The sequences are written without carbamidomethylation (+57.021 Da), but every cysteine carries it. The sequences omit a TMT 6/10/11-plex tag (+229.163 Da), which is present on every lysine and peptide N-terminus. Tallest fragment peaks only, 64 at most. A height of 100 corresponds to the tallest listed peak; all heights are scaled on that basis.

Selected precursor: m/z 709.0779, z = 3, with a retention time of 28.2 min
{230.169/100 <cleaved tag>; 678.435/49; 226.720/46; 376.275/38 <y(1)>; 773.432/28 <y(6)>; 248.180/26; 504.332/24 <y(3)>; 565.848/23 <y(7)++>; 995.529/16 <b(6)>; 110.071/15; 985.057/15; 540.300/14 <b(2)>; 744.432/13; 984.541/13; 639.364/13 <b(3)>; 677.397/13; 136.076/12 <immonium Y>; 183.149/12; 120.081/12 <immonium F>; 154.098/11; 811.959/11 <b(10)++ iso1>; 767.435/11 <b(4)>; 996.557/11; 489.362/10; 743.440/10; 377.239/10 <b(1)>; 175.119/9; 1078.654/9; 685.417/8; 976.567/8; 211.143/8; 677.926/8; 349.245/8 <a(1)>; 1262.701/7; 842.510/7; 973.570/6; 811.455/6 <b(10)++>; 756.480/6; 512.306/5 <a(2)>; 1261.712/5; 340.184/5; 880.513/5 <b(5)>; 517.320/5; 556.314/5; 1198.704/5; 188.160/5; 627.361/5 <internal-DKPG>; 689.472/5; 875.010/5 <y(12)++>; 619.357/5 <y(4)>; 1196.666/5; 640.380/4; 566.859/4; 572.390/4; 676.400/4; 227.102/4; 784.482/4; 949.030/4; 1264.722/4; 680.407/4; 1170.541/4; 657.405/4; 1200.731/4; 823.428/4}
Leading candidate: FYVQIDKPGDGAK
Confidence: 99%
Calculated mass: 2124.2188 Da
Precursor mass error: -3.2 ppm
Bonds covered: 10 of 12
Stretches of unproven order: P8-G9, G11-A12

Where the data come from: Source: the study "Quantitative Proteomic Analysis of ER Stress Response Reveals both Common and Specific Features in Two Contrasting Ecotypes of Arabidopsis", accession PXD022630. Material from Arabidopsis thaliana was analysed. Conditions of this sample: material: whole seedlings. Cleaved with trypsin. The spectra come from Q Exactive, and fragmentation was by HCD.